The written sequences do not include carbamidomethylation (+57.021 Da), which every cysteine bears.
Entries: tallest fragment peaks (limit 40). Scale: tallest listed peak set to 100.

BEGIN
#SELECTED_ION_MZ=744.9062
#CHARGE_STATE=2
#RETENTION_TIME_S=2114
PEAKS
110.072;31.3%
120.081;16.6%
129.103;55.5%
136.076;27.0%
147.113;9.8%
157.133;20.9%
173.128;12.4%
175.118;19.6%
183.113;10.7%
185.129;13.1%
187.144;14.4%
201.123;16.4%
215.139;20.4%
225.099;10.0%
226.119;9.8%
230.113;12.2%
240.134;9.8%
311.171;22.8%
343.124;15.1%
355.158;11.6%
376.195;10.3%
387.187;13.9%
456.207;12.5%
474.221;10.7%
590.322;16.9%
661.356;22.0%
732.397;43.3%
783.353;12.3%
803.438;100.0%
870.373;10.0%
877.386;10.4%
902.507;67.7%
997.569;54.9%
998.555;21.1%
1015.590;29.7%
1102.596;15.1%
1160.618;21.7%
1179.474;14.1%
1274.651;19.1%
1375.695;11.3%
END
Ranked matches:
1. ITDGSLVAAATLSNR (confidence 99%)
Modifications: none; Monoisotopic mass: 1487.7944 Da; Error: +2.3 ppm; Matched intensity: 60%; Bond coverage: 11 of 14; From protein: Chaperone protein ClpB (clpB, B0MBB1); Residues whose order the peaks leave open: D3-G4, T11-L12, S13-N14
Assigned peaks: 173.128 = internal SL-CO | 175.118 = y1 | 183.113 = internal SL-H2O | 187.144 = a2 | 201.123 = internal SL | 215.139 = b2 | 376.195 = y3 | 387.187 = b4 | 456.207 = b5-H2O | 474.221 = b5 | 590.322 = y5 | 661.356 = y6 | 732.397 = y7 | 803.438 = y8 | 902.507 = y9 | 997.569 = y10-H2O | 998.555 = y10-NH3 | 1015.590 = y10 | 1274.651 = y13 | 1375.695 = y14

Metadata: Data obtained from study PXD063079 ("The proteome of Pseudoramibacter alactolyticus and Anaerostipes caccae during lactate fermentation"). Species listed for the study: Anaerostipes caccae and Pseudoramibacter alactolyticus. The sample: material: cells; time: mid-exponential phase. Digest: trypsin. The fragmentation method was HCD, and the measurements were made on Q Exactive.